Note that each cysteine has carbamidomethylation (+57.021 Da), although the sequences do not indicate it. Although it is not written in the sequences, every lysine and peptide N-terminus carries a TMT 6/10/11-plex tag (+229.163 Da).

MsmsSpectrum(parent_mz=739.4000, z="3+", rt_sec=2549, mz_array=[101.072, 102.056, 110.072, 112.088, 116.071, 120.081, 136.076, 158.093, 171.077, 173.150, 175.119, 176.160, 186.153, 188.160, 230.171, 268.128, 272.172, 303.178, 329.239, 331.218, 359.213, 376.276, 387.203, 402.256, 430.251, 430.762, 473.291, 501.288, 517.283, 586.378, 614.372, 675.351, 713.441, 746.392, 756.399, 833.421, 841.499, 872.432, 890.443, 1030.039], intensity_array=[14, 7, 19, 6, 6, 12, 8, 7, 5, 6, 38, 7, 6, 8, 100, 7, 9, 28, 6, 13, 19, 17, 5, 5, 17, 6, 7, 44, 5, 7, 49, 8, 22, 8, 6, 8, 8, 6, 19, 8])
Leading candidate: EAALVQQEEEKAEQR 0.90
Modifications: only the fixed ones
Molecular formula: C88[13C]8H160N24[15N]2O33
Monoisotopic mass: 2215.1850 Da
Error: -3.1 ppm
Share of listed intensity explained: 68%
Backbone bonds with an ion: 9 of 14
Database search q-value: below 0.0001
Neutral mass: 2215.178 Da
Residues whose order the peaks leave open: Q7-E10, K11-E13
What each peak is: 101.072 -> imm(Q), 102.056 -> imm(E), 112.088 -> imm(R-NH3), 158.093 -> y1-NH3, 175.119 -> y1, 230.171 -> whole tag, 303.178 -> y2, 331.218 -> a1, 359.213 -> b1, 402.256 -> a2, 430.251 -> b2, 430.762 -> y5++, 473.291 -> a3, 501.288 -> b3, 586.378 -> a4, 614.372 -> b4, 713.441 -> b5, 841.499 -> b6

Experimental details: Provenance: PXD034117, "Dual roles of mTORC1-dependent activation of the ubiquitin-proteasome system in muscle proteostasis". Taxon: Mus musculus. Conditions of this sample: material: skeletal muscle. The enzyme used for digestion was trypsin. Acquisition was done on Q Exactive HF.